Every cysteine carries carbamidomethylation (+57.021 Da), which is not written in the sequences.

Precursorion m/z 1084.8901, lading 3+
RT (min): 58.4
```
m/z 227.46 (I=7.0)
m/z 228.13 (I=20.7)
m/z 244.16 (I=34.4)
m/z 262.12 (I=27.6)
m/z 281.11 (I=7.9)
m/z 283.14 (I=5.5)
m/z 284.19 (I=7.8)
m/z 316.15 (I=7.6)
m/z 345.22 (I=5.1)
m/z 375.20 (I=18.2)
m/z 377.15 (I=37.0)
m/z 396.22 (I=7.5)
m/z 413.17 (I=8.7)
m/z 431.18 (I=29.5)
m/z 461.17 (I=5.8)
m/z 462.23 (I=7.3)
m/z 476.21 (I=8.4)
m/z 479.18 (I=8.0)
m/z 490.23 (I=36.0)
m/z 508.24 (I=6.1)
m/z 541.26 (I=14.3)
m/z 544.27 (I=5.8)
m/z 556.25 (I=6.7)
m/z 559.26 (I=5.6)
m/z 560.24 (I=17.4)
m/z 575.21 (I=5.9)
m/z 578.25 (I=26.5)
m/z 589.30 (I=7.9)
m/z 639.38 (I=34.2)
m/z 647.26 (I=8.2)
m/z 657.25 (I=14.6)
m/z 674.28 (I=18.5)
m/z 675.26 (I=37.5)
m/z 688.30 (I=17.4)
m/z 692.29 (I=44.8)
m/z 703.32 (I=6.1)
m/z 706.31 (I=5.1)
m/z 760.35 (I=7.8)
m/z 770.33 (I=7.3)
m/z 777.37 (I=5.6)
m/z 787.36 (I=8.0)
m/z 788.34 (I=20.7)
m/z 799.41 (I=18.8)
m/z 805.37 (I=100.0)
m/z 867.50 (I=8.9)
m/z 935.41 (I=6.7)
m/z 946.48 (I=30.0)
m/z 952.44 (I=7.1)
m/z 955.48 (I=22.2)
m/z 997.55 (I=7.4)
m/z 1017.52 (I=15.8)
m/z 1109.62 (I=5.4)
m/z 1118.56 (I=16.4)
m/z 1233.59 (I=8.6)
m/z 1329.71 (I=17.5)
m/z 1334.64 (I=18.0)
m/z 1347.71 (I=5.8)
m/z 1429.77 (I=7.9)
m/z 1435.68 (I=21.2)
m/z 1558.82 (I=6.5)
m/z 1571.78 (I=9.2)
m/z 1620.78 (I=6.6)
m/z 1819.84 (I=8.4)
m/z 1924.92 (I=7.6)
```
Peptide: ADLGTTGPIIYKVGFVNATTDTAFCPANLPK
Match confidence: good, 90%
Calculated mass: 3251.6537 Da; From protein: Uncharacterized protein (MXAN_4860, Q1D2V4); Residues: 203-233; Precursor neutral mass: 3251.648 Da
Assignments: 244.16 is y2, 639.38 is y6, 799.41 is y7, 946.48 is y8, 1017.52 is y9, 1118.56 is y10, 1233.59 is y11, 1334.64 is y12, 1435.68 is y13, 1620.78 is y15, 1347.71 is y25^2, 559.26 is b6, 541.26 is b6-H2O, 283.14 is PAN internal, 396.22 is PANL internal

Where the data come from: The sample is from Myxococcus xanthus DK 1622. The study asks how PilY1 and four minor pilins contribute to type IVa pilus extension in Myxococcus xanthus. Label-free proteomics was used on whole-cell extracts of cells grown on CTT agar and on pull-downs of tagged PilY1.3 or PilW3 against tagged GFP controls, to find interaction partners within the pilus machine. The sample: strain: DK1622 derivative. Cleavage enzyme: trypsin. Instrument | Q Exactive.